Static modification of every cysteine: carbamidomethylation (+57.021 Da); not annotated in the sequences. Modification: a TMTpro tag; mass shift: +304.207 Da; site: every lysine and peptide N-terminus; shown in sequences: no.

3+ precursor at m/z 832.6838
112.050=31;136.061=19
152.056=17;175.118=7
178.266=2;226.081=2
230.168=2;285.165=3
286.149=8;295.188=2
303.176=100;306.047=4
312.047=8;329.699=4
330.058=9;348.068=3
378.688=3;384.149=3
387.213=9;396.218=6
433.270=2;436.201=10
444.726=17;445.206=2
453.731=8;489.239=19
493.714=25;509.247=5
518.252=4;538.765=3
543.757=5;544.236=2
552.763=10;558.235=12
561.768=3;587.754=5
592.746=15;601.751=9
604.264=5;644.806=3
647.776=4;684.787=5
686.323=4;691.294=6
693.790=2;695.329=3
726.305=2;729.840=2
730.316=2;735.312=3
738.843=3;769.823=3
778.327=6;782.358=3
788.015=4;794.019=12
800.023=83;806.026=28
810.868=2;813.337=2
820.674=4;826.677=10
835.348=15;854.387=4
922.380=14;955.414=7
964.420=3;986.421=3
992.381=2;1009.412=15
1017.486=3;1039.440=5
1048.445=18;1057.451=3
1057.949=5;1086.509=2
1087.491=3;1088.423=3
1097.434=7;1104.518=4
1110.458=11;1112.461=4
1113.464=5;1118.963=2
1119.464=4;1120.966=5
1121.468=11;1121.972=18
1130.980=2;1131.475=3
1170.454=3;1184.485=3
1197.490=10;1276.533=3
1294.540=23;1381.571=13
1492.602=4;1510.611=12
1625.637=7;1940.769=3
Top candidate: QRS[Phospho]DDESPSTSSGSSDADQR
Chance of being right: 60%
Matched peaks: 175.118 is y(1) +R | 303.176 is y(2) +Q | 489.239 is y(4) +AD | 604.264 is y(5) +D | 691.294 is y(6) +S | 778.327 is y(7) +S | 835.348 is y(8) +G | 922.380 is y(9) +S | 1009.412 is y(10) +S | 1110.458 is y(11) +T | 1197.490 is y(12) +S | 1294.540 is y(13) +P | 647.776 is y(13) 2+ | 1381.571 is y(14) +S | 1510.611 is y(15) +E | 1625.637 is y(16) +D | 433.270 is b(1) +Q | 295.188 is b(2) 2+ +R | 378.688 is b(3) 2+ +S[Phospho] | 436.201 is b(4) 2+ +D | 986.421 is b(5) +D | 493.714 is b(5) 2+ | 558.235 is b(6) 2+ +E | 601.751 is b(7) 2+ +S | 693.790 is b(9) 2+ +PS | 1097.434 is b(18) 2+ | 285.165 is y(2)-H2O | 286.149 is y(2)-NH3 | 992.381 is y(10)-NH3 | 1276.533 is y(13)-H2O | 1492.602 is y(15)-H2O | 329.699 is b(3)-H3PO4 2+ | 387.213 is b(4)-H3PO4 2+ | 444.726 is b(5)-H3PO4 2+ | 1017.486 is b(6)-H3PO4 | 509.247 is b(6)-H3PO4 2+ | 1104.518 is b(7)-H3PO4 | 1184.485 is b(7)-H2O | 552.763 is b(7)-H3PO4 2+ | 592.746 is b(7)-H2O 2+ | 644.806 is b(9)-H3PO4 2+ | 684.787 is b(9)-H2O 2+ | 695.329 is b(10)-H3PO4 2+ | 735.312 is b(10)-H2O 2+ | 738.843 is b(11)-H3PO4 2+ | 782.358 is b(12)-H3PO4 2+ | 810.868 is b(13)-H3PO4 2+ | 854.387 is b(14)-H3PO4 2+ | 955.414 is b(16)-H3PO4 2+ | 1048.445 is b(18)-H3PO4 2+ | 1088.423 is b(18)-H2O 2+ | 800.023 is precursor-H3PO4 3+ | 826.677 is precursor-H2O 3+

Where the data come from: Sample conditions: fraction: 1. The enzyme used for digestion was trypsin. The data were collected using HCD fragmentation.